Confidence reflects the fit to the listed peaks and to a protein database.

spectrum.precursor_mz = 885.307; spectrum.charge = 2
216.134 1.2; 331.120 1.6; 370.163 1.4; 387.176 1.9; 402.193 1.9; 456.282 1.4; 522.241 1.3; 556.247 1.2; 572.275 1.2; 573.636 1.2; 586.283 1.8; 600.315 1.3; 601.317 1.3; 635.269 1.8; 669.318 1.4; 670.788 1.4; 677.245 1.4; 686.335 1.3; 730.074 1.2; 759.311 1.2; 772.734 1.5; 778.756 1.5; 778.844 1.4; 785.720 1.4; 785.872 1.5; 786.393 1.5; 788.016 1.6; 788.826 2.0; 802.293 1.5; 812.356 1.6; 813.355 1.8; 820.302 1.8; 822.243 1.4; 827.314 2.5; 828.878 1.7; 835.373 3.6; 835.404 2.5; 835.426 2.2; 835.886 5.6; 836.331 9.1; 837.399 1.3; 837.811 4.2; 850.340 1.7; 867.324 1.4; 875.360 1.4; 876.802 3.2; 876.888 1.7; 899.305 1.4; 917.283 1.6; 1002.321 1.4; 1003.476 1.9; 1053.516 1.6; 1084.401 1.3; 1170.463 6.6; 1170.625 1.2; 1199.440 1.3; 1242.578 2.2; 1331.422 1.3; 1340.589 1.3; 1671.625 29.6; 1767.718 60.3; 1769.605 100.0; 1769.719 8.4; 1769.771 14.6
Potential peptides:
1. VKLDDDS[Phospho]DDDEES[Phospho]K (0.90)
PTMs: phosphorylation on S7 and phosphorylation on S13; Chemical formula: C63H102N16O39P2; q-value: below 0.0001; Species: Homo sapiens; Precursor neutral mass: 1768.599 Da; Residues the ladder does not order: V1-D4, D8-K14
Marked peaks: 917.283 y7, 456.282 b4, 686.335 b6, 216.134 y2-H3PO4, 669.318 b6-NH3, 836.331 parent-H3PO4 2+, 876.802 parent-NH3 2+, 1769.605 parent

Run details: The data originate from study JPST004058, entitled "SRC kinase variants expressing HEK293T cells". The material is from Homo sapiens. Proteins were digested with trypsin.